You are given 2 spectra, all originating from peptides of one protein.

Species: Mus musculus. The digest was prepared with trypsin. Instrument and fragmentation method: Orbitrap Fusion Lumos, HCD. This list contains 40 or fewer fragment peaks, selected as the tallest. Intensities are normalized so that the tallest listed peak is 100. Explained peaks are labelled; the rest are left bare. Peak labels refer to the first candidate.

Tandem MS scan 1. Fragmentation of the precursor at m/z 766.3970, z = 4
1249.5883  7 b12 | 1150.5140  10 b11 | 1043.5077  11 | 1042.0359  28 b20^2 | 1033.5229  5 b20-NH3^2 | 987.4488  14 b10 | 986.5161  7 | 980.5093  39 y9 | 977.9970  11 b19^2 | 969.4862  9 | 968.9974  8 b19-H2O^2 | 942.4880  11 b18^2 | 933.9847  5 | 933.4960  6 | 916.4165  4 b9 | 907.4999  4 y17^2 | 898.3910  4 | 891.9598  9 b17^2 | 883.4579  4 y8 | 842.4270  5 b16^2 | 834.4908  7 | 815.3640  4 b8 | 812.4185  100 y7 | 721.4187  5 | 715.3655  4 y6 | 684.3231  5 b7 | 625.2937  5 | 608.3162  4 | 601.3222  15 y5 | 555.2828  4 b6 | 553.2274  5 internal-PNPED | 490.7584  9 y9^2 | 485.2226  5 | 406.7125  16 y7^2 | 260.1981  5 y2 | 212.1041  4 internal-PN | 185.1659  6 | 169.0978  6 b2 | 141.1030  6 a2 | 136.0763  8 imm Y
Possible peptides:
1. APSAEVEMTAYVILAHVTAQPAPNPEDLK	0.95

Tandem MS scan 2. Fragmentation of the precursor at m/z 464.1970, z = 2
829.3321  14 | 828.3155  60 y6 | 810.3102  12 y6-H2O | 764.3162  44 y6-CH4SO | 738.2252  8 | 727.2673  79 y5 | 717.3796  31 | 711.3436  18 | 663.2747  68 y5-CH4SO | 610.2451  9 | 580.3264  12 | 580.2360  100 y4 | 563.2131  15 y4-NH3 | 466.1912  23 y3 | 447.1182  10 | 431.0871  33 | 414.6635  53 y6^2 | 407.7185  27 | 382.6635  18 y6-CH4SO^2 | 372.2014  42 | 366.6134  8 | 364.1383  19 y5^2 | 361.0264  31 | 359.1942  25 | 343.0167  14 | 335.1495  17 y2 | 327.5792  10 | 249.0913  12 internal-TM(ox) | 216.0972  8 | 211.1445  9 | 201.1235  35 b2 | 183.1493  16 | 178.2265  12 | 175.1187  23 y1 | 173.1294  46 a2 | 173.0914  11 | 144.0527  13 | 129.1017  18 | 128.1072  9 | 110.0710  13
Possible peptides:
1. VTM(ox)NMC(cam)R	0.99

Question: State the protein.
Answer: Alpha-2-macroglobulin (A2M, Q7SIH1, Bos taurus).